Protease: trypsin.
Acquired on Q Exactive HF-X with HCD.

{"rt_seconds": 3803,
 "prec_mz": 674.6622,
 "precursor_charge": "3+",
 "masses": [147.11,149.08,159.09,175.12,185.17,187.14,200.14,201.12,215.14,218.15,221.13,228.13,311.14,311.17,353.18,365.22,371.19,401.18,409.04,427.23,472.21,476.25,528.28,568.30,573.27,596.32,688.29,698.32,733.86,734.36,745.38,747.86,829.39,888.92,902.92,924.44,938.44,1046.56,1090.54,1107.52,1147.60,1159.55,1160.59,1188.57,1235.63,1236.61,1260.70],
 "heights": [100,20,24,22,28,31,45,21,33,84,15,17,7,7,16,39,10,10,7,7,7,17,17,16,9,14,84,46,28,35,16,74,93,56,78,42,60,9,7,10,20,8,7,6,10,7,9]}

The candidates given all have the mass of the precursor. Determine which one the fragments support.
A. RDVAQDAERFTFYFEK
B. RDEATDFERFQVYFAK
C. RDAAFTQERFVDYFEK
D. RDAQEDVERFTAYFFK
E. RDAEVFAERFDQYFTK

B (RDEATDFERFQVYFAK).

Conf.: 99%
Assignments: 147.11 y1 | 829.39 b13++ | 218.15 y2 | 688.29 b6 | 902.92 b14++ | 747.86 b12++ | 938.44 b15++ | 698.32 b11++ | 200.14 y2-H2O | 924.44 y15-H2O++ | 365.22 y3 | 201.12 y2-NH3 | 528.28 y4 | 228.13 internal QV | 401.18 b3 | 573.27 b5 | 311.14 internal YF | 472.21 b4